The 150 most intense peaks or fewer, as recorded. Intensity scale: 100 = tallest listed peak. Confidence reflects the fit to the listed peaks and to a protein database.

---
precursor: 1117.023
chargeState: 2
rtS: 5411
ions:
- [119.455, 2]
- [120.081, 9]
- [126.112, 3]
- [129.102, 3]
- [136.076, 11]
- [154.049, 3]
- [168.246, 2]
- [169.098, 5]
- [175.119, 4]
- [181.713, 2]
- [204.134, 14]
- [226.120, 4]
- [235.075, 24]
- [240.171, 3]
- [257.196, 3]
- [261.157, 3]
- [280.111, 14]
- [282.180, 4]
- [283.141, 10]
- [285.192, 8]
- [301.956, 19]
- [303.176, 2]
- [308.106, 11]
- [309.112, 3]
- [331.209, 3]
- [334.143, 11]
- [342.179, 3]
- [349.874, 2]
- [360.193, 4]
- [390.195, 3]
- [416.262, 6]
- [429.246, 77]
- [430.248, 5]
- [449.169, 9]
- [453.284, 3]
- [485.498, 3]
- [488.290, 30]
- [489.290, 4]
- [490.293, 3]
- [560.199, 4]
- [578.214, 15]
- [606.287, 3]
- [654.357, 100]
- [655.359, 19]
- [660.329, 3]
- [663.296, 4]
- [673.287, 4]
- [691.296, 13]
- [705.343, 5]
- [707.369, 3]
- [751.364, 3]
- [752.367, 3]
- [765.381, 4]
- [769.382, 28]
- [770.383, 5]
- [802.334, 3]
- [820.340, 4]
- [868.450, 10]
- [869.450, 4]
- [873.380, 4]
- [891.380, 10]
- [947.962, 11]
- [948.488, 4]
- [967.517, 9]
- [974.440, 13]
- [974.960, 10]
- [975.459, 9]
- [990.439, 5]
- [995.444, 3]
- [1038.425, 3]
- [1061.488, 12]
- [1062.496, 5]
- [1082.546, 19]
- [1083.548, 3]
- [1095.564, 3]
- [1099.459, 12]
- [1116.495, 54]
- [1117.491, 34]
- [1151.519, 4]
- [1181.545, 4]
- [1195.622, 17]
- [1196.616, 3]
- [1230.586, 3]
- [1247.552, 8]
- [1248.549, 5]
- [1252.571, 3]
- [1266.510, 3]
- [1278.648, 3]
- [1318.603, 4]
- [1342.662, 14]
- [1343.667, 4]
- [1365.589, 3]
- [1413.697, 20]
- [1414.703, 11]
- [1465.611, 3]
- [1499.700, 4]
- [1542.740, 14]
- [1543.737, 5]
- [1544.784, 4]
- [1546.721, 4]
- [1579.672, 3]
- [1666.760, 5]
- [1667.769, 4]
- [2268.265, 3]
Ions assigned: y(2) 204.134; y(4) 429.246; y(6) 654.357; y(7) 769.382; y(8) 868.450; y(9) 967.517; y(10) 1082.546; y(11) 1195.622; y(12) 1342.662; y(13) 1413.697; y(14) 1542.740; b(2) 235.075; b(3) 334.143; b(4) 449.169; b(5) 578.214; b(6) 691.296; b(7) 820.340; b(8) 891.380; b(9) 1038.425; b(11) 1266.510; b(12) 1365.589; b(14) 1579.672; y(1)-H2O 129.102; y(7)-H2O 751.364; y(7)-NH3 752.367; b(5)-H2O 560.199; b(6)-H2O 673.287; b(7)-H2O 802.334; a(6) 663.296; internal PQ 226.120; internal PQG 283.141; y(4) iso1 430.248; y(6) iso1 655.359; y(7) iso1 770.383; y(8) iso1 869.450; y(10) iso1 1083.548; y(11) iso1 1196.616; y(12) iso1 1343.667; y(13) iso1 1414.703; y(14) iso1 1543.737
Top hit: SM(+15.99)VDELEAM(+15.99)LDVVDPQPQGK 99%
Chemical formula: C93H153N23O36S2
Matched intensity: 55%
Backbone bonds with an ion: 15 of 19

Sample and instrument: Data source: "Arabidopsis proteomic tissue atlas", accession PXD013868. The biological source of the sample is Arabidopsis thaliana. Recorded for this sample: strain: Columbia-0; genotype: wild type. The digestion used trypsin. Instrument and fragmentation method: Q Exactive HF, HCD.